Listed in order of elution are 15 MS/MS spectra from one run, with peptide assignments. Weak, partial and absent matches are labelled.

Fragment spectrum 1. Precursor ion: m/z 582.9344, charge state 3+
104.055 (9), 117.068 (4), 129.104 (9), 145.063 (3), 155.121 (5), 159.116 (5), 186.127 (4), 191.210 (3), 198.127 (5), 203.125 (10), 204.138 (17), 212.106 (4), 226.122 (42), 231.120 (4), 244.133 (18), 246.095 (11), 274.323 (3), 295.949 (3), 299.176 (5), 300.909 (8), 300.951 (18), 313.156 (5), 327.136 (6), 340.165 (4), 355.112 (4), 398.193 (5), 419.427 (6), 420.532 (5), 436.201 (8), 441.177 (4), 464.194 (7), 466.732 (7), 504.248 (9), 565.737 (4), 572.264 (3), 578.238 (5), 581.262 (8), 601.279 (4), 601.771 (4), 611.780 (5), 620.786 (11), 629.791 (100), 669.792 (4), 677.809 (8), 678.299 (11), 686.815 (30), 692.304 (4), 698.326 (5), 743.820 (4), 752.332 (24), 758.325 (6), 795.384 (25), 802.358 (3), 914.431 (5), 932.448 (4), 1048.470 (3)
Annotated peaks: 104.06 = immonium M; 117.07 = a2; 129.10 = y1-H2O; 145.06 = b2; 186.13 = y2-H2O; 203.13 = internal-VM-CO; 204.14 = y2; 212.11 = internal-NP; 226.12 = b3-H2O; 231.12 = internal-VM; 244.13 = b3; 246.10 = internal-MN; 327.14 = internal-PND; 398.19 = y8^2+; 441.18 = internal-NPND; 464.19 = internal-PNDH; 466.73 = y9^2+; 504.25 = y6; 572.26 = y11-H2O^2+; 581.26 = y11^2+; 620.79 = y12-H2O^2+; 629.79 = y12^2+; 677.81 = y13-H2O^2+; 678.30 = y13-NH3^2+; 686.82 = y13^2+; 698.33 = y7; 743.82 = y14-NH3^2+; 752.33 = y14^2+; 795.38 = y8; 914.43 = y9-H2O; 932.45 = y9
Best hit: GSVMNPNDHPH(+57.02)GGGEGK [70%]

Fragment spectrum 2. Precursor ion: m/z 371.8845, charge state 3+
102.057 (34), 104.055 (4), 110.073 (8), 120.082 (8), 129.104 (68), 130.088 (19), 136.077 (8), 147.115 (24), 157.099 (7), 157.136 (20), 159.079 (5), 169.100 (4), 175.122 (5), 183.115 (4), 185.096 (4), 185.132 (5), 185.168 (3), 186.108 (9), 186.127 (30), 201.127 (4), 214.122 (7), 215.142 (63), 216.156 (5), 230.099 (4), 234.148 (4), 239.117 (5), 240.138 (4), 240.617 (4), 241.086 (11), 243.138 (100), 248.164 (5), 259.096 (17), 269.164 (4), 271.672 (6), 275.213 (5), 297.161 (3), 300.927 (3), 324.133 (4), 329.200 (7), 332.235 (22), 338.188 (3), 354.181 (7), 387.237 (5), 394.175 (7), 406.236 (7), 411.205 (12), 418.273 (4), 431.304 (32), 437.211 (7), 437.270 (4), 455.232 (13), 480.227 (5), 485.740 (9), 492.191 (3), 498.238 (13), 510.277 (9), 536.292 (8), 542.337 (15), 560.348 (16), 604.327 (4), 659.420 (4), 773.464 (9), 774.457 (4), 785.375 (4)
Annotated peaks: 102.06 = immonium E; 129.10 = y1-H2O; 130.09 = y1-NH3; 147.12 = y1; 157.10 = a2; 185.10 = b2; 214.12 = a3; 216.16 = y4^2+; 240.14 = internal-T(-18.01)GV; 271.67 = y5-H2O^2+; 275.21 = y2; 332.24 = y3; 354.18 = internal-T(-18.01)GVN; 387.24 = y7^2+; 431.30 = y4; 455.23 = b5; 536.29 = b6-H2O; 542.34 = y5-H2O; 560.35 = y5; 659.42 = y6; 773.46 = y7
Best hit: TT(-18.01)GVNVEVGKK [50%]; or T(-18.01)TGVNVEVGKK [40%]
The peaks do not settle the modification site.

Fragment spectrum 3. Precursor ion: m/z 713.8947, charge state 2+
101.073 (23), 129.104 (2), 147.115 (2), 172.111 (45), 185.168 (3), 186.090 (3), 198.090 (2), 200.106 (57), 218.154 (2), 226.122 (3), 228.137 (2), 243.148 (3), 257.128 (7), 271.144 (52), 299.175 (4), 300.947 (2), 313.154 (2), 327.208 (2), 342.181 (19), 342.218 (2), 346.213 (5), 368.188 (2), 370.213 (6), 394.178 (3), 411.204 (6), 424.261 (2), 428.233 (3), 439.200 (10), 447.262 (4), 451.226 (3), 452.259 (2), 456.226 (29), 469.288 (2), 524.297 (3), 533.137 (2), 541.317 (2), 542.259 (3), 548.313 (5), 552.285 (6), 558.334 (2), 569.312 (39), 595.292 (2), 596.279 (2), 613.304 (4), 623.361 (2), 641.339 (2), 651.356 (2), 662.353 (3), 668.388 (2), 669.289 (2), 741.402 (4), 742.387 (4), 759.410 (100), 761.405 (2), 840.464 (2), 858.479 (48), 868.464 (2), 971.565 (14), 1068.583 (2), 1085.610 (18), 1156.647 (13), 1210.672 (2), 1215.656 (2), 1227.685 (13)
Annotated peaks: 101.07 = a1; 129.10 = y1-H2O; 147.12 = y1; 172.11 = a2; 186.09 = internal-AN; 200.11 = b2; 218.15 = y2; 228.14 = internal-NI; 243.15 = a3; 257.13 = internal-AAN; 271.14 = b3; 299.18 = internal-ANI; 313.15 = internal-PNT; 327.21 = internal-NIV; 342.18 = b4; 346.21 = y4; 370.21 = internal-AANI; 424.26 = internal-NIVP; 428.23 = a5; 439.20 = b5-NH3; 447.26 = y5; 456.23 = b5; 541.32 = a6; 548.31 = y6; 552.29 = b6-NH3; 569.31 = b6; 651.36 = b7-NH3; 662.35 = y7; 668.39 = b7; 741.40 = y8-H2O; 742.39 = y8-NH3; 759.41 = y8; 840.46 = y9-H2O; 858.48 = y9; 971.57 = y10; 1068.58 = y11-NH3; 1085.61 = y11; 1156.65 = y12; 1227.69 = y13
Best hit: (+57.02)-AAAANIVPNTTGAAK [65%]

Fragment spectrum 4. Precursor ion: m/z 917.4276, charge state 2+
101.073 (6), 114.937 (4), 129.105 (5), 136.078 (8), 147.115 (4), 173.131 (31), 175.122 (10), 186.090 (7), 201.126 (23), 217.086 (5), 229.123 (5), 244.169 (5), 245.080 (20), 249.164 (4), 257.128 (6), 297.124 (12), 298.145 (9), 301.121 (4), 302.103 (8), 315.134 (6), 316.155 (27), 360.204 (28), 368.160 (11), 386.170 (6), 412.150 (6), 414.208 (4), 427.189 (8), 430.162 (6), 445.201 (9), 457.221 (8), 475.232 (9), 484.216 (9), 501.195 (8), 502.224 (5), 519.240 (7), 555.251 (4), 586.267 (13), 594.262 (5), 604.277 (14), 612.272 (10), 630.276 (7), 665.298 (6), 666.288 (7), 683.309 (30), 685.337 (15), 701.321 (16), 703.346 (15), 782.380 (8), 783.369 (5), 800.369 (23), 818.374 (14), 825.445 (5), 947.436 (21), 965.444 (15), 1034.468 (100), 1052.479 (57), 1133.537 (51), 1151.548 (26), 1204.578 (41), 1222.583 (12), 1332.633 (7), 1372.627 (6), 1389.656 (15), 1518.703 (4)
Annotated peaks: 101.07 = immonium Q; 173.13 = a2; 175.12 = y1; 186.09 = internal-GQ; 201.13 = b2; 217.09 = internal-DE-CO; 229.12 = internal-LD; 245.08 = internal-DE; 257.13 = internal-GQA; 297.12 = internal-EGQ-H2O; 298.15 = b3-H2O; 301.12 = internal-DGQ; 302.10 = internal-DEG; 315.13 = internal-EGQ; 316.16 = b3; 360.20 = y3; 386.17 = internal-EGQA; 427.19 = b4-H2O; 430.16 = internal-DEGQ; 445.20 = b4; 457.22 = y4-H2O; 475.23 = y4; 484.22 = b5-H2O; 502.22 = b5; 586.27 = y5-H2O; 604.28 = y5; 612.27 = b6-H2O; 630.28 = b6; 683.31 = b7-H2O; 685.34 = y6-H2O; 701.32 = b7; 703.35 = y6; 782.38 = b8-H2O; 783.37 = b8-NH3; 800.37 = y7-H2O; 818.37 = y7; 947.44 = y8-H2O; 965.44 = y8; 1034.47 = y9; 1133.54 = y10; 1204.58 = y11; 1332.63 = y12; 1372.63 = y13-NH3; 1389.66 = y13; 1518.70 = y14
Best hit: SLDEGQAVS(-18.01)FDVEDGQR [45%]; or SLDEGQAVSFD(-18.01)VEDGQR [25%]; or SLDEGQAVSFDVED(-18.01)GQR [5%]
The peaks do not settle the modification site.

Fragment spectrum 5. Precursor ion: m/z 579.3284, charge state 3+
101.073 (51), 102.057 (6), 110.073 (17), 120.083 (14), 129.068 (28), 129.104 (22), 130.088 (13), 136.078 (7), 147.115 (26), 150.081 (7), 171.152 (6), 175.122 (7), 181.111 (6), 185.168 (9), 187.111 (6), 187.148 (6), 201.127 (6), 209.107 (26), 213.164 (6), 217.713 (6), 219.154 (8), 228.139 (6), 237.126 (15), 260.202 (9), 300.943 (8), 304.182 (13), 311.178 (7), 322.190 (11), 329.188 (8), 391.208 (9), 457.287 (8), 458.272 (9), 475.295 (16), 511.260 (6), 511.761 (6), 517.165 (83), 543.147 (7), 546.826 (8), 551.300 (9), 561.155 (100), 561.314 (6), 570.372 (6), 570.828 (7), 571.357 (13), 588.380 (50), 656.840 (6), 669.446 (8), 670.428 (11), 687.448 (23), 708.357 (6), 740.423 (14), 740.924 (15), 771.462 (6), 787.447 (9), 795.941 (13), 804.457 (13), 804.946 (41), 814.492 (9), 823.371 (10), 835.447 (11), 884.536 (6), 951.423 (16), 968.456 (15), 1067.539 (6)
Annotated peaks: none
Best hit: not identified

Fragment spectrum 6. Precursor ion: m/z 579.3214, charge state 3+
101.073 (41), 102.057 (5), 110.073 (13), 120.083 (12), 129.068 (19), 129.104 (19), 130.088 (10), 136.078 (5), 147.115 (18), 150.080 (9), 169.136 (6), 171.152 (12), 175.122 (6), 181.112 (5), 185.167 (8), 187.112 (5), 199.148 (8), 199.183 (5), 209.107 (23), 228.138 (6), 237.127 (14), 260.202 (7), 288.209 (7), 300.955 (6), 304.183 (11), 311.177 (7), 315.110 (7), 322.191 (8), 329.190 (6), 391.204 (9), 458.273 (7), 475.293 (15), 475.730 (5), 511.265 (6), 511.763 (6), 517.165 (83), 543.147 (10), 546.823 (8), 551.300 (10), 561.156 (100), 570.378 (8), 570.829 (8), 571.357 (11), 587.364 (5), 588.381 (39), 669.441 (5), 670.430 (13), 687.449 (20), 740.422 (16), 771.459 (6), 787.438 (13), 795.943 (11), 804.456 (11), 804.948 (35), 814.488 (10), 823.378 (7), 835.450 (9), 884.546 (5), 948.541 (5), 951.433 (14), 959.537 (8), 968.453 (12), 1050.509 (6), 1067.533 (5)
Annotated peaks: none
Best hit: no reliable match

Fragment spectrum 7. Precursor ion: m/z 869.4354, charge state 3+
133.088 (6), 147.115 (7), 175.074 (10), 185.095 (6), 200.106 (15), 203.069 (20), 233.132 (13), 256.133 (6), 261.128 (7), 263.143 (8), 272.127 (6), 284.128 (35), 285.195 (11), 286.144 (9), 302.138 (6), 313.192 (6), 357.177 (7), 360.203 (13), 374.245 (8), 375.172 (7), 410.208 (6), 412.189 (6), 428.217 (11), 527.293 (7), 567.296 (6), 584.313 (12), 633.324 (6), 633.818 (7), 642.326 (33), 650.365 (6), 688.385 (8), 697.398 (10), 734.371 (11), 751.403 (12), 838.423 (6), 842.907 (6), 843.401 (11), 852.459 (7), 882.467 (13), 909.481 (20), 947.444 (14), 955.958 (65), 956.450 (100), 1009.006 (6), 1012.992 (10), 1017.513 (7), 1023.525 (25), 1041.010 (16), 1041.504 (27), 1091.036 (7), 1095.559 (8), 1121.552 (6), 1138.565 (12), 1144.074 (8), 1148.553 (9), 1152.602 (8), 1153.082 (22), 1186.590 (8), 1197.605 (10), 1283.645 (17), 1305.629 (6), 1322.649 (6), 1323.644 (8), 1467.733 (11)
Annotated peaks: 147.12 = y1; 175.07 = a2; 203.07 = b2; 284.13 = b3-H2O; 286.14 = internal-TPS; 302.14 = b3; 374.25 = y3; 375.17 = internal-PYN; 633.82 = y11-NH3^2+; 642.33 = y11^2+; 650.37 = y5; 734.37 = y13^2+; 751.40 = y6; 852.46 = y7; 909.48 = y8; 1009.01 = y18-NH3^2+; 1017.51 = y18^2+; 1023.53 = y9; 1095.56 = y20^2+; 1138.57 = b11; 1144.07 = y21-NH3^2+; 1186.59 = y10; 1283.65 = y11; 1305.63 = b13-NH3; 1322.65 = b13; 1323.64 = b13 isotope; 1467.73 = y13
Best hit: DSVNGVLTHNTPSPYNGTTFENIK picked at isotope +1 [95%]; or DSVN(+0.98)GVLTHNTPSPYNGTTFENIK [5%]
Deamidation and a 13C precursor both add about 1 Da.
Mods: none | Formula: C113H173N31O40 | Monoisotopic mass: 2604.2456 Da | Stretches of unproven order: D1-S2, G5-V6, L7-T11, P12-S13, F20-E21, N22-I23

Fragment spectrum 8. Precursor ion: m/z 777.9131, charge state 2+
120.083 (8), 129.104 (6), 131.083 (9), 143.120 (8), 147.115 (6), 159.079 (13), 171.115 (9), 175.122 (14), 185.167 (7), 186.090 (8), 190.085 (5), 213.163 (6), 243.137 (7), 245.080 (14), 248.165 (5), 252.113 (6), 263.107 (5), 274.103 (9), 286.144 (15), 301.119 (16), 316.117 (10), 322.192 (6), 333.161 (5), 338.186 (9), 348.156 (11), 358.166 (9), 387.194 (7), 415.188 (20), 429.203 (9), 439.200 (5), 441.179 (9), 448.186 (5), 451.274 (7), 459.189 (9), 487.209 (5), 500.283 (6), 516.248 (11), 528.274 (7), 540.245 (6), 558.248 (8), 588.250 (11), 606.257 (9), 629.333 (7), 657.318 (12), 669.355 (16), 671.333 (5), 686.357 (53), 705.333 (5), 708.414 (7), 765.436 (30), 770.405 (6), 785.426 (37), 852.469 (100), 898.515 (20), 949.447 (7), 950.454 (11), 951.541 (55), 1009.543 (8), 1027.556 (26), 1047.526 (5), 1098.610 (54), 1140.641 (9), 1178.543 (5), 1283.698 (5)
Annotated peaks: 129.10 = y1-H2O; 143.12 = a2; 147.12 = y1; 171.12 = b2; 248.17 = y2; 286.14 = b3; 316.12 = internal-ADE; 358.17 = internal-DEI; 387.19 = a4; 415.19 = b4; 429.20 = internal-ADEI; 439.20 = internal-GIH(+15.99)D; 487.21 = internal-DEIE; 516.25 = y4; 528.27 = b5; 629.33 = y5; 657.32 = b6; 686.36 = y6; 770.41 = b7; 785.43 = y7; 898.52 = y8; 1009.54 = y9-H2O; 1027.56 = y9; 1140.64 = y10
Best hit: VADEIEIVGIH(+15.99)DTK [75%]

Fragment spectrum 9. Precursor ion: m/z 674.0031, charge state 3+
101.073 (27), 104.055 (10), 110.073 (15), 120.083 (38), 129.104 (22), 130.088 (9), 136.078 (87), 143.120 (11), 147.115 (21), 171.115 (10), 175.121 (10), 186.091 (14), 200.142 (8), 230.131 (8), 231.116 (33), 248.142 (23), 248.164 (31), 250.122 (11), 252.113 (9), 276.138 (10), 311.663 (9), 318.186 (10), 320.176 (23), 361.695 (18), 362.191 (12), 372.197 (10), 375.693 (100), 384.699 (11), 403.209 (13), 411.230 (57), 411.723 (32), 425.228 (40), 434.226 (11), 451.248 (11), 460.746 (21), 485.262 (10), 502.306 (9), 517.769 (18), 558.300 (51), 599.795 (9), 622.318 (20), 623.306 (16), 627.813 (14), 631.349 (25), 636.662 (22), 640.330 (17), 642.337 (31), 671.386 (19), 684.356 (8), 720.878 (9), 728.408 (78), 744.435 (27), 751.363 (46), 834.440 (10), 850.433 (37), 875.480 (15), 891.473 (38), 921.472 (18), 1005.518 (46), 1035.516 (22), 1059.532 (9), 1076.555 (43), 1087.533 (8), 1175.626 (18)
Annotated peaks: 104.06 = immonium M; 175.12 = y1; 200.14 = b2; 411.23 = b4-NH3; 502.31 = y4; 631.35 = y5; 744.44 = y6; 875.48 = y7
Best hit: KADLN(+0.98)TSNDNAMLEDVIR [30%]; or KADLNTSNDN(+0.98)AMLEDVIR [30%]; or KADLNTSN(+0.98)DNAMLEDVIR [25%]
The peaks do not settle the modification site.

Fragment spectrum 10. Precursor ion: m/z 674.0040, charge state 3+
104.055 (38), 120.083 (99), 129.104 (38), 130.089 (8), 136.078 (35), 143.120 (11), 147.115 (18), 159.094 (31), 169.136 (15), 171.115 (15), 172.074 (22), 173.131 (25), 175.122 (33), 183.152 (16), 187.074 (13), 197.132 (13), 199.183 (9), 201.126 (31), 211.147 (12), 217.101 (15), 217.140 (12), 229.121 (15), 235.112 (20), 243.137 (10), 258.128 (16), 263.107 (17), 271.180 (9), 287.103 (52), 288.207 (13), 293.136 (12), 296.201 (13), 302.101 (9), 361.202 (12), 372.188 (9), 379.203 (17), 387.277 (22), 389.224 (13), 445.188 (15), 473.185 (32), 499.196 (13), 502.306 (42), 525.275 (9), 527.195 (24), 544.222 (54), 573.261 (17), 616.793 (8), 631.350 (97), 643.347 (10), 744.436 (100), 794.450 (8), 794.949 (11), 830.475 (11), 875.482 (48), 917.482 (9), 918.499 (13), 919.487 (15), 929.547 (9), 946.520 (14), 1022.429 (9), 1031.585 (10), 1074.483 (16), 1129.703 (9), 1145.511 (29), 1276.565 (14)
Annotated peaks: 104.06 = immonium M; 175.12 = y1; 271.18 = y2-NH3; 288.21 = y2; 387.28 = y3; 502.31 = y4; 525.28 = b5-NH3; 573.26 = b11^2+; 631.35 = y5; 643.35 = b6; 744.44 = y6; 875.48 = y7; 946.52 = y8; 1074.48 = b10; 1276.57 = b12
Best hit: KADLNTSN(+0.98)DNAMLEDVIR [45%]; or KADLNTSNDN(+0.98)AMLEDVIR [45%]
The peaks do not settle the modification site.

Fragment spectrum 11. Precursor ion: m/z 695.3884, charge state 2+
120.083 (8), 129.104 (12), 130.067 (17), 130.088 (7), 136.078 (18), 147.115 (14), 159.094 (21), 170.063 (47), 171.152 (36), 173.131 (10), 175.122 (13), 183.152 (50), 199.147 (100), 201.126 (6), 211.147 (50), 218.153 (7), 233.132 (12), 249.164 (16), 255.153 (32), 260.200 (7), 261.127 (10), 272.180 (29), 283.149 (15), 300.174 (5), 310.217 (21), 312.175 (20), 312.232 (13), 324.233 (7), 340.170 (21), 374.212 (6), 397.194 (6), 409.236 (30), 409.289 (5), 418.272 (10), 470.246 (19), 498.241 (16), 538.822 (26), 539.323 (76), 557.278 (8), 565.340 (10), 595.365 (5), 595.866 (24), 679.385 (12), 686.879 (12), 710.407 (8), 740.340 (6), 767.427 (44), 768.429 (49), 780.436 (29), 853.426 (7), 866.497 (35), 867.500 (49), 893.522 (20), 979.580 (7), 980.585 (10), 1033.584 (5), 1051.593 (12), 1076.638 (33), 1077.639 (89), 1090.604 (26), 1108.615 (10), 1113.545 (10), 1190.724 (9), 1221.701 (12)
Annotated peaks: none
Best hit: unidentified

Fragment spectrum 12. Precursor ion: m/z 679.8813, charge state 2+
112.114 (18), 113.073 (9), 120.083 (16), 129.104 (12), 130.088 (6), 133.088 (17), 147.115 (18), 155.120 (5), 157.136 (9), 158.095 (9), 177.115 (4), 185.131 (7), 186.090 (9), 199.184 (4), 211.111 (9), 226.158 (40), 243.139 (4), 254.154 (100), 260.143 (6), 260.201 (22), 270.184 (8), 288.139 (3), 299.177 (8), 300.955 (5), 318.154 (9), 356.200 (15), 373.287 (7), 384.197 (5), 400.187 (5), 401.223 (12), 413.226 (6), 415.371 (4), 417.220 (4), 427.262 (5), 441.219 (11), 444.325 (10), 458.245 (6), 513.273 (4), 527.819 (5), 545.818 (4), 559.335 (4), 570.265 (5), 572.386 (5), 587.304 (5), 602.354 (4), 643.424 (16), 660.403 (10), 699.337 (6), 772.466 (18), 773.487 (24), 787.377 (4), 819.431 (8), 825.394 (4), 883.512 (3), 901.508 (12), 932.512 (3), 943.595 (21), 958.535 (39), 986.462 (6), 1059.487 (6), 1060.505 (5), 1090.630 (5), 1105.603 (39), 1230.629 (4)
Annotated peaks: 112.11 = a1; 120.08 = immonium F; 129.10 = y1-H2O; 130.09 = y1-NH3; 147.12 = y1; 157.14 = internal-AI-CO; 185.13 = internal-AI; 226.16 = a2; 254.15 = b2; 260.20 = y2; 373.29 = y3; 384.20 = b3-NH3; 400.19 = internal-EAQA; 401.22 = b3; 441.22 = b4-NH3; 444.33 = y4; 458.25 = b4; 570.27 = b5-NH3; 572.39 = y5; 643.42 = y6; 772.47 = y7; 787.38 = b7; 883.51 = y8-H2O; 901.51 = y8; 958.54 = y9; 986.46 = b9; 1105.60 = y10
Best hit: (+26.02)-LNFGEEAQAILK [55%]

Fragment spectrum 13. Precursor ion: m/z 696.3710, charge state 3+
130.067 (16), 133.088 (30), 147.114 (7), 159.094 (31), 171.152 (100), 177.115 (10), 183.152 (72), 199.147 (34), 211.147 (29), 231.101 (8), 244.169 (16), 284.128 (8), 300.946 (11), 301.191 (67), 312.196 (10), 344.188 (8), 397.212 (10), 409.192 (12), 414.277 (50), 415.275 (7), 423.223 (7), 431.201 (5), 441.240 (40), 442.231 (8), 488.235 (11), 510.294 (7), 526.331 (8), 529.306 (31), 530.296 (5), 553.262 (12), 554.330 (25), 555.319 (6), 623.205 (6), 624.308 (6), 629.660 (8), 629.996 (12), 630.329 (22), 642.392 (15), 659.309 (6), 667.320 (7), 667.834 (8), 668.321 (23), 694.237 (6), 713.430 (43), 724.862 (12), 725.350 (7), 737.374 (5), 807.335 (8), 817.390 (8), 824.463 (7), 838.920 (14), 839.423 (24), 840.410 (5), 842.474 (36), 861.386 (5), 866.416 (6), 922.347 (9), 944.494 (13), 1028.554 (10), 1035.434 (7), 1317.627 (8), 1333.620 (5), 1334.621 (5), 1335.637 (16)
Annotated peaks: none
Best hit: no confident match

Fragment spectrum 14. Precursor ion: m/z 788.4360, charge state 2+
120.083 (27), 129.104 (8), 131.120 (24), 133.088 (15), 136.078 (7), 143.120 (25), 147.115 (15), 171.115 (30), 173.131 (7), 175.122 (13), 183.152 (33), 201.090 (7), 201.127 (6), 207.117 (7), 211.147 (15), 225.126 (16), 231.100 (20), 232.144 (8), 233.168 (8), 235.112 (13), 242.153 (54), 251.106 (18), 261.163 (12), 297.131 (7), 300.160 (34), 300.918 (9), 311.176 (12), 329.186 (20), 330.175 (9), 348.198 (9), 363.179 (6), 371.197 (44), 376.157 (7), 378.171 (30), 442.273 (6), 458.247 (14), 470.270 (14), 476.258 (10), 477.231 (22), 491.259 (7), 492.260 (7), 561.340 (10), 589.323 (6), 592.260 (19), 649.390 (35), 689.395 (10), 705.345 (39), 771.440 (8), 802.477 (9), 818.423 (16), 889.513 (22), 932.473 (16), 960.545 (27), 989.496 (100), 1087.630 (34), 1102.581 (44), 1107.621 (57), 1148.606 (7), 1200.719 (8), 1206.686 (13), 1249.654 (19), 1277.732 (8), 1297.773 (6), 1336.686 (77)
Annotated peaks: 120.08 = immonium F; 129.10 = y1-H2O; 136.08 = immonium Y; 147.12 = y1; 251.11 = a2; 376.16 = b3; 649.39 = y12^2+; 1087.63 = y10; 1200.72 = y11; 1297.77 = y12
Best hit: DYPITNGLIN(-17.03)VFVK [20%]; or DYPITN(-17.03)GLINVFVK [20%]
The peaks do not settle the modification site.

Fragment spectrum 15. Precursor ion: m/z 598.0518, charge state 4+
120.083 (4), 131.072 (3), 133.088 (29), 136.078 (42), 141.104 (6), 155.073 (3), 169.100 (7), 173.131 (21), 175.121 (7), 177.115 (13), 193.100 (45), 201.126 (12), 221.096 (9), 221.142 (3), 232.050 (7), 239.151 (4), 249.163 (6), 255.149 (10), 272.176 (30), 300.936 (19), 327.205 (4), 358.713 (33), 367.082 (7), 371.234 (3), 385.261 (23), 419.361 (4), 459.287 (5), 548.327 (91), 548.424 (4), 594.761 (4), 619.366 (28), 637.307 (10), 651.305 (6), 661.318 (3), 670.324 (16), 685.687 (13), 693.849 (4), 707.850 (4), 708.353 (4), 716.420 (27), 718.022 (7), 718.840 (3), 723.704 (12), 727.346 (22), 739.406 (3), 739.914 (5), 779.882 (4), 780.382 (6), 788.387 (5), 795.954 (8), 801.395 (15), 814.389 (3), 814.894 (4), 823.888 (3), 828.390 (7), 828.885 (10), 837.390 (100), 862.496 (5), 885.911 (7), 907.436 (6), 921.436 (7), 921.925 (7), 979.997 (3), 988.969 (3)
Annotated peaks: 136.08 = immonium Y; 141.10 = internal-PA-CO; 169.10 = internal-PA; 173.13 = internal-LS-CO; 175.12 = y1; 193.10 = a2; 201.13 = internal-LS; 221.10 = b2; 255.15 = y2-NH3; 272.18 = y2; 358.71 = y6^2+; 371.23 = internal-LLSG; 385.26 = y3; 548.33 = y4; 619.37 = y5; 716.42 = y6; 814.39 = b8-NH3
Best hit: GYNPTGQIVGYLLSGDPAYIPR with a calcium ion in place of two protons (+37.947 Da); the site is not settled [40%]

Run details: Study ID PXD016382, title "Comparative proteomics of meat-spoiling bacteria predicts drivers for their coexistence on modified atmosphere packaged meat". Conditions of this sample: material: bacterial cells; medium: meat simulation medium; time: exponential growth phase. The digest was prepared with trypsin. The peptide ions were fragmented by HCD; the mass spectrometer was Q Exactive HF-X.